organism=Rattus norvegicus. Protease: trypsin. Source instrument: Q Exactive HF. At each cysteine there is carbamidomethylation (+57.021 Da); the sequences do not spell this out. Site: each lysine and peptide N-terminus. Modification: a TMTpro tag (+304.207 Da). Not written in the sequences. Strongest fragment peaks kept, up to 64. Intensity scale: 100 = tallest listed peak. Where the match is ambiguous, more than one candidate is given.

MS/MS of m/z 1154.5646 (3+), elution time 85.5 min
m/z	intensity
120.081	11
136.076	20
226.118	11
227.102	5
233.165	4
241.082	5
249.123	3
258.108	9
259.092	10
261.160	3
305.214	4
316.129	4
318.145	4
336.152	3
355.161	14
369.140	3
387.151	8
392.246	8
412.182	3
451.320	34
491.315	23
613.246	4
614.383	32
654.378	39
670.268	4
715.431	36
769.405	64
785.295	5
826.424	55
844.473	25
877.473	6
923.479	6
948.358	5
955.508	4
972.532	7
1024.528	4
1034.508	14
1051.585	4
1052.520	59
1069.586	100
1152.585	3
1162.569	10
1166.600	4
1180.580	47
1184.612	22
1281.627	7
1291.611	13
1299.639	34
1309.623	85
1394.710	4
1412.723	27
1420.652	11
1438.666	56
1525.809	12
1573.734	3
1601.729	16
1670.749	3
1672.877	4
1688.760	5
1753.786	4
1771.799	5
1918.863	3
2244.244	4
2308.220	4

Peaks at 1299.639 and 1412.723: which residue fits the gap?
With a residue mass of 113.084, leucine or isoleucine (L/I) matches the gap of 113.084.

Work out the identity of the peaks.
y1 +K = 451.320, y2 +Y = 614.383, y3 +T = 715.431, y4 +E = 844.473, y5 +Q = 972.532, y6 +P = 1069.586, y7 +D = 1184.612, y8 +D = 1299.639, y9 +I = 1412.723, y10 +I = 1525.809, y11 +F = 1672.877, b1 +S = 392.246, b2 +V = 491.315, b3 +Y = 654.378, b4 +D = 769.405, b5 +G = 826.424, b6 +P = 923.479, b7 +E = 1052.520, b8 +Q = 1180.580, b9 +E = 1309.623, b10 +E = 1438.666, b11 +Y = 1601.729, b12 +S = 1688.760, y5-NH3 = 955.508, y7-H2O = 1166.600, y8-H2O = 1281.627, y9-H2O = 1394.710, b7-H2O = 1034.508, b8-H2O = 1162.569, b9-H2O = 1291.611, b10-H2O = 1420.652, b12-H2O = 1670.749, b13-H2O = 1771.799, b14-H2O = 1918.863, a7 = 1024.528, a8 = 1152.585, a11 = 1573.734, int(PQ) = 226.118, int(PE) = 227.102, int(FI-CO) = 233.165, int(EE-H2O) = 241.082, int(TF) = 249.123, int(EQ) = 258.108, int(EE) = 259.092, int(FI) = 261.160, int(PEQ) = 355.161, int(EQE-H2O) = 369.140, int(EQE) = 387.151, int(GPEQ) = 412.182, int(PEQEE) = 613.246, F immonium = 120.081, Y immonium = 136.076, intact tag = 305.214

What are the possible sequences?
- SVYDGPEQEEYSTFIIDDPQETYK [0.99]

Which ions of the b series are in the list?
b1, b2, b3, b4, b5, b6, b7, b8, b9, b10, b11 and b12.

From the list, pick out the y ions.
y1, y2, y3, y4, y5, y6, y7, y8, y9, y10 and y11.